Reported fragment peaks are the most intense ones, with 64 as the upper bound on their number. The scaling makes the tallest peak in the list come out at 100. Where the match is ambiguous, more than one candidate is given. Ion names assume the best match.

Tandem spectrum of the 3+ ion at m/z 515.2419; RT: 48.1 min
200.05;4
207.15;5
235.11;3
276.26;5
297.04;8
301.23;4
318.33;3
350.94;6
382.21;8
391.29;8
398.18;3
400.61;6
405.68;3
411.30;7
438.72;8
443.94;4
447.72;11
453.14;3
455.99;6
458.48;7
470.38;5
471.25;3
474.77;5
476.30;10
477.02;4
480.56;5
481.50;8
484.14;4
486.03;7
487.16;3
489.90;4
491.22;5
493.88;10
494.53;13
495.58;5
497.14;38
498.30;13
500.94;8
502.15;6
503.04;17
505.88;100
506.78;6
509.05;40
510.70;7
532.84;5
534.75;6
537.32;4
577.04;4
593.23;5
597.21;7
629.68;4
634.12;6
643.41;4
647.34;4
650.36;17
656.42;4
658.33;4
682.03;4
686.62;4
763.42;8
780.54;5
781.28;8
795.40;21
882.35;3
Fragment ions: 382.21 (y7^2+ or b7-18^2+) | 438.72 (b8-18^2+) | 447.72 (b8^2+) | 476.30 (b9^2+ or b4) | 509.05 (parent-18^3+) | 534.75 (y10^2+) | 593.23 (y5) | 650.36 (y6) | 763.42 (y7) | 781.28 (b7)
Peptide: AEM[Oxidation]QTGM[Oxidation]LGIEGFK
Match probability: 99%
Lower-ranked matches: none close
Modified residues: oxidation on M3 and oxidation on M7
Molecular formula: C65H106N16O23S2
Monoisotopic mass: 1542.7058 Da
Intensity explained: 22%
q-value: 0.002
Species: Butyrivibrio fibrisolvens
Observed mass: 1542.704 Da
Order not fixed by the main ion series: A1-Q4, T5-M7, I10-K14

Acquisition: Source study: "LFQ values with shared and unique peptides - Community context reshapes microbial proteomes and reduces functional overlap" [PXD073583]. Sample details: medium: YCFA medium. Proteins were subjected to digestion with trypsin. The peptide ions were fragmented by CID. The fragment scans are low resolution (about ±0.5 m/z).